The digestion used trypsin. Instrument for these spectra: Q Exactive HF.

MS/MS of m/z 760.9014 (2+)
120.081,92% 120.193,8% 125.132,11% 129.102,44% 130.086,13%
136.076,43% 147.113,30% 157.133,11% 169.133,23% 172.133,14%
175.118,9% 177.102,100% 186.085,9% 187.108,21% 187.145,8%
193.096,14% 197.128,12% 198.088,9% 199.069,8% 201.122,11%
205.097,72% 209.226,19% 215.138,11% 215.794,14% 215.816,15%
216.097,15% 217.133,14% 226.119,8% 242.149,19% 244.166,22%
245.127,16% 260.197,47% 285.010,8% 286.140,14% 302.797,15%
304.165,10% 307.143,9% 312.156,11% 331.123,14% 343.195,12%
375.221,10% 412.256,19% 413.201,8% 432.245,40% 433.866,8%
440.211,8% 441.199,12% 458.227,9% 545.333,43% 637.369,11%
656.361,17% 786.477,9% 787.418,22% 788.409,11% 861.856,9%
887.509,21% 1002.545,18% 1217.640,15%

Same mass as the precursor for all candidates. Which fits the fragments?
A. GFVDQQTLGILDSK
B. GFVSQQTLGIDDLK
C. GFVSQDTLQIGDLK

Which one? C, GFVSQDTLQIGDLK.

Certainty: 99%
Annotated peaks: y1 147.113; y2 260.197; y3 375.221; y4 432.245; y5 545.333; y7 786.477; y8 887.509; y9 1002.545; y11 1217.640; b2 205.097; b3 304.165; y1-H2O 129.102; y1-NH3 130.086; y6-NH3 656.361; a2 177.102; internal-VS 187.108; internal-TL-CO 187.145; internal-TL-H2O 197.128; internal-SQ-H2O 198.088; internal-TL 215.138; internal-SQ 216.097; internal-LQ 242.149; internal-IGD 286.140; internal-SQD 331.123; internal-TLQ 343.195; internal-LQIG 412.256; internal-QDTL 458.227; F immonium 120.081